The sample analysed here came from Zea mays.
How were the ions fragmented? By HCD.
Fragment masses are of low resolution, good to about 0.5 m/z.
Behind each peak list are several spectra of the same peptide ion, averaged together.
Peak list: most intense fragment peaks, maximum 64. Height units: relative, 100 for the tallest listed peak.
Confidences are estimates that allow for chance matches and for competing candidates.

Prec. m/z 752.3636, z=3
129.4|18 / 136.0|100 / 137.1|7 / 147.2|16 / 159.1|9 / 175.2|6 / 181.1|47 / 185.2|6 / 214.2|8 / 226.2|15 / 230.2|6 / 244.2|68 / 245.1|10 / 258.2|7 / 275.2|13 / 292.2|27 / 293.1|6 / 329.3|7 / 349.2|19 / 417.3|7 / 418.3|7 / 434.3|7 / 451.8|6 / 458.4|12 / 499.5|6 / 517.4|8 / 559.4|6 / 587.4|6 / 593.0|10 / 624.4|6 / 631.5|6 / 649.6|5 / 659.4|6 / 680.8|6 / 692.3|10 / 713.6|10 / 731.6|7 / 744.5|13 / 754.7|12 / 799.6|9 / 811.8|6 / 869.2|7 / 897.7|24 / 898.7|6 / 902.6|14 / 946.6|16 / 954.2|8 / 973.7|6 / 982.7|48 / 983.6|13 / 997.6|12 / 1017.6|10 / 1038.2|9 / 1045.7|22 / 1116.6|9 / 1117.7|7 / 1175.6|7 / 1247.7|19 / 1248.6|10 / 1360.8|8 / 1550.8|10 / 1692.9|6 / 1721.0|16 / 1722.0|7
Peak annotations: 147.2 y1 +K, 244.2 y2 +P, 517.4 y5 +SSV, 902.6 y8 +NRD, 451.8 y8²⁺, 1017.6 y9 +D, 1116.6 y10 +V, 1247.7 y11 +M, 624.4 y11²⁺, 1360.8 y12 +I, 680.8 y12²⁺, 754.7 y13²⁺ +F, 811.8 y14²⁺ +D, 869.2 y15²⁺ +N, 897.7 y16²⁺ +G, 954.2 y17²⁺ +L, 982.7 y18²⁺ +G, 292.2 b2 +YQ, 349.2 b3 +G, 175.2 b3²⁺, 226.2 y2-H2O, 973.7 y18-H2O²⁺, 275.2 b2-NH3, 997.6 b18-H2O²⁺, 434.3 a4, 593.0 y16-H2O³⁺ or y16-NH3³⁺, 136.0 imm Y, 1117.7 y10 iso1, 1248.6 y11 iso1
Top candidate: YQGLGNDFIMVDNRDSSVPK, probability 0.99
Modifications: none
Formula: C97H151N27O33S
Calculated monoisotopic mass: 2254.0688 Da
Share of listed intensity explained: 59%
Residues whose order the peaks leave open: Y1-Q2, N13-D15, S16-V18